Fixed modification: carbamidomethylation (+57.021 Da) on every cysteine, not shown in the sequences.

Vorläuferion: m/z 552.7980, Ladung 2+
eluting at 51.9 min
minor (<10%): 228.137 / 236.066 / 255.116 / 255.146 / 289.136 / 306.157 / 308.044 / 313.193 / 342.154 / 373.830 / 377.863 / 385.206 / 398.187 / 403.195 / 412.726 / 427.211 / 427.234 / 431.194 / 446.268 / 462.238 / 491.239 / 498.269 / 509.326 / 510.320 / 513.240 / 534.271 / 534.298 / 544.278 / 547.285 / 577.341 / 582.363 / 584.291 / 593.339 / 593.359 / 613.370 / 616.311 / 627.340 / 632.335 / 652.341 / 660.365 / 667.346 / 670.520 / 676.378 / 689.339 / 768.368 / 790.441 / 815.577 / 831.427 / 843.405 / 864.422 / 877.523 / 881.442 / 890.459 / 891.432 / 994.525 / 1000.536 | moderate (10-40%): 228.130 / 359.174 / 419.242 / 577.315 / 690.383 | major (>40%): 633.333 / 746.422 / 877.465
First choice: NLMIVDLMR
Reliability: almost certain
Elemental formula: C47H85N13O13S2 | Explained intensity: 51% | Bonds covered: 6 of 8 | Protein's organism: Caulobacter vibrioides | Stretches of unproven order: N1-L2, M8-R9
Annotated peaks: 228.137 is b2 | 289.136 is y2-NH3 | 306.157 is y2 | 342.154 is b3-NH3 | 359.174 is b3 | 419.242 is y3 | 534.271 is y4 | 544.278 is precursor-NH3++ | 616.311 is y5-NH3 | 633.333 is y5 | 746.422 is y6 | 877.465 is y7

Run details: The sample is from Caulobacter vibrioides NA1000. Experimental condition: strain: NA1000; medium: PYE. Enzymatic digestion was performed using trypsin. Run on timsTOF Pro.